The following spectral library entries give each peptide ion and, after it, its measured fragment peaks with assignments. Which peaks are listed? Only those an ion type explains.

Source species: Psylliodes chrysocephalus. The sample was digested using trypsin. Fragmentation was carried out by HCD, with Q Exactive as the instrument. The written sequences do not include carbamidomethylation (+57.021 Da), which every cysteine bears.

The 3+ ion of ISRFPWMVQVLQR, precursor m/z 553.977
120.08 100 = Imm-F
159.09 15 = Imm-W
175.12 36 = y1
201.12 18 = b2
303.18 14 = y2
327.20 12 = int. VQV
394.22 16 = b6^2+
416.26 39 = y3
459.74 12 = b7^2+
504.29 12 = b4
515.33 58 = y4
545.25 12 = int. WMVQ
626.36 16 = y5-17
643.39 76 = y5
742.46 45 = y6
787.42 33 = b6
873.50 12 = y7
890.47 14 = a7
918.47 42 = b7
Match confidence: high, 99%

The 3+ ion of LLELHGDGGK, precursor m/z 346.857
84.04 1 = Imm-E-18
84.08 12 = Imm-K-17
86.10 100 = Imm-L/I
110.07 14 = Imm-H
129.10 20 = y1-18
130.09 10 = y1-17
147.11 27 = y1
199.18 21 = a2
204.13 3 = y2
215.14 21 = int. LE-28
223.16 2 = int. LH-28
227.18 3 = b2
243.13 16 = int. LE
251.15 4 = int. LH
261.16 16 = y3
285.63 21 = y6^2+
310.12 3 = int. HGD
342.18 15 = y7^2+
362.18 3 = int. ELH-18
380.19 2 = int. ELH
397.69 20 = y8-18^2+
406.70 9 = y8^2+
433.20 20 = y5
463.24 16 = y9^2+
552.25 2 = y6-18
570.26 15 = y6
683.34 9 = y7
Match confidence: high, 99%

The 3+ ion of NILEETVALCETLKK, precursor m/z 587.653
129.10 29 = y1-18
130.09 11 = y1-17
147.11 23 = y1
200.14 100 = a2
228.13 31 = b2
284.20 24 = int. VAL
341.22 11 = b3
344.18 14 = int. ETL
646.35 10 = y11^2+
701.87 9 = y12-18^2+
710.87 10 = y12^2+
767.41 19 = y13^2+
778.41 17 = y6
891.50 15 = y7
962.53 32 = y8
1061.60 11 = y9
Match confidence: high, 99%